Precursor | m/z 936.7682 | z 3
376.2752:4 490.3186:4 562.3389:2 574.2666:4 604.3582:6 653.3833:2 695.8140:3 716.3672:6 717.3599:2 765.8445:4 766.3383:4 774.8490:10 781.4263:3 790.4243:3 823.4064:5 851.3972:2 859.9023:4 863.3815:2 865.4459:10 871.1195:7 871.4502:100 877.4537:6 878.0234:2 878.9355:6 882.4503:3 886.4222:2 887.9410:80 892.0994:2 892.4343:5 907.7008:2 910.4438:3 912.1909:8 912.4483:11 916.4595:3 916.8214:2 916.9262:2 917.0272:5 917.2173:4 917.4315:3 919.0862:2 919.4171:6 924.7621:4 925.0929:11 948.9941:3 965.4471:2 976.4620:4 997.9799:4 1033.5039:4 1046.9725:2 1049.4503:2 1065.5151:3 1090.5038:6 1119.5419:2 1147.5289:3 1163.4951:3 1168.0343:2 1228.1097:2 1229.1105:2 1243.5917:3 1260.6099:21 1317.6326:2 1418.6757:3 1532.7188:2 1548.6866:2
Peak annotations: {"376.2752": "y1 +K[TMT6plex]", "490.3186": "y2 +N", "653.3833": "y3 +Y", "882.4503": "y5 +ND", "1049.4503": "y6 +S[Phospho]", "1163.4951": "y7 +N", "695.8140": "y9 2+ +NL", "1548.6866": "y11 +GT", "774.8490": "y11 2+", "859.9023": "y13 2+ +GI", "916.9262": "y14 2+ +N", "863.3815": "b5", "976.4620": "b6 +L", "1090.5038": "b7 +N", "1147.5289": "b8 +G", "1260.6099": "b9 +I", "1317.6326": "b10 +G", "1418.6757": "b11 +T", "1532.7188": "b12 +N", "1065.5151": "y7-H3PO4", "765.8445": "y11-H2O 2+", "766.3383": "y11-NH3 2+", "1243.5917": "b9-NH3", "917.4315": "y14 2+ isotope"}
Suggested sequence: [TMT6plex]-EC[Carbamidomethyl]QTDLNGIGTNLNS[Phospho]NDYNK[TMT6plex]
Match probability: 0.99
Chemical formula: C107[13C]8H185N30[15N]2O45PS
Precursor mass error: -0.4 ppm
Explained intensity: 23%
Bond coverage: 14 of 19
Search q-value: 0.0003
From protein: Translation initiation factor SUI1, putative (PF3D7_0907600, Q8I375)
Observed mass: 2807.283 Da
Order taken from the database: E1-D5, N16-D17

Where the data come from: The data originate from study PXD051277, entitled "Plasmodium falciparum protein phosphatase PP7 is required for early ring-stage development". The sample was taken from Plasmodium falciparum 3D7. Recorded for this sample: strain: 3D7 DiCre PP7-HA:loxP; material: schizonts (saponin-lysed parasite pellet); medium: RPMI 1640 with Albumax II in human erythrocytes; extract: SMOAC phosphopeptide enrichment, basic reversed-phase fractionation; tmt channels: vehicle (DMSO) vs rapamycin-induced PP7 disruption, 5 each; fraction: fraction 4. Peptides were generated by digestion with trypsin. MS2 spectra: CID, acquired on Orbitrap Eclipse.